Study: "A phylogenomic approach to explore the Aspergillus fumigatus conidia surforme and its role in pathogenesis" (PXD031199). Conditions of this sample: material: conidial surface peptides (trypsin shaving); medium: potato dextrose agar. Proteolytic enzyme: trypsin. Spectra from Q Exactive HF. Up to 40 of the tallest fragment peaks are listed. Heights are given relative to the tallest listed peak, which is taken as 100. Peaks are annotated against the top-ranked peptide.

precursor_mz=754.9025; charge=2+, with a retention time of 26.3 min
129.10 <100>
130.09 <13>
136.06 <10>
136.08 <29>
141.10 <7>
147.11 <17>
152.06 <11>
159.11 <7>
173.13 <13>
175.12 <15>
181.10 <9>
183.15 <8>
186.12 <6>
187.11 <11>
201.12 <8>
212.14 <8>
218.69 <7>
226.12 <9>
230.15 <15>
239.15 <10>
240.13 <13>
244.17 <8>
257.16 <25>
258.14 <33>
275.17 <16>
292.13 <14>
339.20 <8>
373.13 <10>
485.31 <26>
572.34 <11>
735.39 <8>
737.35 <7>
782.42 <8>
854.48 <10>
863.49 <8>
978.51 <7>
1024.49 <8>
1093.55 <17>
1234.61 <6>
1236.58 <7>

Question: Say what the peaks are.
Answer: y1 at 147.11, y2 at 275.17, y4 at 485.31, y5 at 572.34, y6 at 735.39, y7 at 863.49, y8 at 978.51, y9 at 1093.55, b2 at 187.11, b9 at 1024.49, b11 at 1234.61, y1-H2O at 129.10, y1-NH3 at 130.09, y2-H2O at 257.16, y2-NH3 at 258.14, a2 at 159.11, PIQ internal at 339.20, immonium Y at 136.08

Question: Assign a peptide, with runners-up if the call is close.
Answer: VSTKDDKYSPIQK
Confidence in the match: 99%

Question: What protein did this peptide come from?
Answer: cAMP-dependent protein kinase regulatory subunit (pkaR, Q96UX3, Aspergillus fumigatus), residues 16 to 28; the same sequence is also encoded elsewhere (other genes: 5).

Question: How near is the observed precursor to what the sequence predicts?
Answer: Referenced to the computed m/z of 754.9014, the error is +1.5 ppm.